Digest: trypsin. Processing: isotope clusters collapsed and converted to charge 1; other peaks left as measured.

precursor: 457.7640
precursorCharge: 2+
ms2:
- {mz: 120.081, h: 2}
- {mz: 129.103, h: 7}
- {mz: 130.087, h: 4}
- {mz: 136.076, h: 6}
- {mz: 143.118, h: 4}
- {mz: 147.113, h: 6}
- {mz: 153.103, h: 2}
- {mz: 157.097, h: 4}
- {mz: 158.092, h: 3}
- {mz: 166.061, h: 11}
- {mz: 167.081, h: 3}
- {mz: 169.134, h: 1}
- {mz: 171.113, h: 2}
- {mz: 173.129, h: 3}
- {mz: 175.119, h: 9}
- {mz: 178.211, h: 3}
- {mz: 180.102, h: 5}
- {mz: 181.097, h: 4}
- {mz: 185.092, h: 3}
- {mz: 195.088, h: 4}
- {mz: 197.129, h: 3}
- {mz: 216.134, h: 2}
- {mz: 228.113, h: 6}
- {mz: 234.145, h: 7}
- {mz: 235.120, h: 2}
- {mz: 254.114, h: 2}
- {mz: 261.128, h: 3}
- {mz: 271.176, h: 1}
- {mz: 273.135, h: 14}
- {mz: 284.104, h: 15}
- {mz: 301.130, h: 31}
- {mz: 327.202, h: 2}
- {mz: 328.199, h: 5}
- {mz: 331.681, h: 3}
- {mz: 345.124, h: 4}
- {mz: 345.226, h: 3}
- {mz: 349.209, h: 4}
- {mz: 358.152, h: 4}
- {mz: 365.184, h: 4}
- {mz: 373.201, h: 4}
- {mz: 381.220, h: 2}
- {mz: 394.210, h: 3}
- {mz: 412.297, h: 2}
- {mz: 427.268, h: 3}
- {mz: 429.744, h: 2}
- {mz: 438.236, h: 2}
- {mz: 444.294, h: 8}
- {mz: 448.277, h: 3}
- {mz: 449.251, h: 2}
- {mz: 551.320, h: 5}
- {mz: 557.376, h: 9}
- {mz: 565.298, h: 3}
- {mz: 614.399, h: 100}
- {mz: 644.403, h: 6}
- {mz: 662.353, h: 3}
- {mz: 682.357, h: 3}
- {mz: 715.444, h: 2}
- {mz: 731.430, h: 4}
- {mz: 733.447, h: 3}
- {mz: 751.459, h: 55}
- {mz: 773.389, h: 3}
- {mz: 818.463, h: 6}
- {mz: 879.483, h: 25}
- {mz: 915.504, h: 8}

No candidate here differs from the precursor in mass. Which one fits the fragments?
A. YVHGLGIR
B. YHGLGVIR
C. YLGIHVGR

Pick B, YHGLGVIR.

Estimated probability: 0.98
Marked peaks: 129.103 = GV-CO internal, 136.076 = Imm-Y, 143.118 = GL-CO internal, 157.097 = GV internal, 158.092 = y1-NH3, 171.113 = GL internal, 175.119 = y1, 195.088 = HG internal, 271.176 = y2-NH3, 273.135 = a2, 301.130 = b2, 327.202 = GLGV internal, 358.152 = b3, 427.268 = y4-NH3, 444.294 = y4, 449.251 = p-NH3++, 557.376 = y5, 614.399 = y6, 751.459 = y7